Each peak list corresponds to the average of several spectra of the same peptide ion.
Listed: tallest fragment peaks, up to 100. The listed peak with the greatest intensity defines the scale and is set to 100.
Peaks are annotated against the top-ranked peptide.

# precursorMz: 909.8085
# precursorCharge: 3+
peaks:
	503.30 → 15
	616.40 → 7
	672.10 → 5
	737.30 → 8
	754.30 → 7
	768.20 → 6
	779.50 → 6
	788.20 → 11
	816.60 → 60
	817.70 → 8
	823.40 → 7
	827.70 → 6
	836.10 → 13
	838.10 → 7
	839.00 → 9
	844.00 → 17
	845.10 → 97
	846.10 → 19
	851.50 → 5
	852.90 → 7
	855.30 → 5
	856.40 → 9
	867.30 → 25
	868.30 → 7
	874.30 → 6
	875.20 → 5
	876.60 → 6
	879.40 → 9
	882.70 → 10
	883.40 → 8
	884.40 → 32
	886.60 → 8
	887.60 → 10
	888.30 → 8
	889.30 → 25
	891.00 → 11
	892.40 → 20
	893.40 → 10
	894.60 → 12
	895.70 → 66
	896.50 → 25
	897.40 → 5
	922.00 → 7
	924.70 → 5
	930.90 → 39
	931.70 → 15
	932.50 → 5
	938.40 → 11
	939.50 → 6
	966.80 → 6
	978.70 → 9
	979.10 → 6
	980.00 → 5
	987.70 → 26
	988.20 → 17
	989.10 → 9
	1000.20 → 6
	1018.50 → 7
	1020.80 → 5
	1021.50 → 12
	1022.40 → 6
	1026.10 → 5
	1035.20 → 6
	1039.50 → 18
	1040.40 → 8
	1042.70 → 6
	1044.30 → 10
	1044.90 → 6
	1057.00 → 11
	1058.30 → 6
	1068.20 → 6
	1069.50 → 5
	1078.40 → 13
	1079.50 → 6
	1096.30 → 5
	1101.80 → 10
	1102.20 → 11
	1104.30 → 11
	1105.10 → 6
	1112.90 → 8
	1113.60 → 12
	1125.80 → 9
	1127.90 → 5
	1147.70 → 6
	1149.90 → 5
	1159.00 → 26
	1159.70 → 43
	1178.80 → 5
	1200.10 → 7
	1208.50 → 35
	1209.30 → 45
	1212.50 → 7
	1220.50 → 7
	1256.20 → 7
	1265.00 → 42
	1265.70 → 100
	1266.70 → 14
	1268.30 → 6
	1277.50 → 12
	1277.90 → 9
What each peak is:
  788.20 y14(2+)
  816.60 y15(2+)
  844.00 y24(3+)
  845.10 y16(2+)
  1021.50 b10-H2O
  1022.40 b10-H2O 13C
  1039.50 b10
  1040.40 b10 13C
  1044.30 y20(2+)
  1159.00 y22(2+)
  1208.50 y23(2+)
  1265.00 y24(2+)
  1277.50 b25(2+)
Best match: TPLVMVHGFGGGVGLWILNMDSLSAR
Estimated confidence: highly likely, 90%
Alternative assignments: none found
PTMs: none
Molecular formula: C123H195N33O33S2
Explained intensity: 25%
Cleavages seen: 8 of 25

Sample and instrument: The material is from Rattus norvegicus. Ion dissociation was performed by CID. Expect fragment mass errors of up to 0.5 m/z.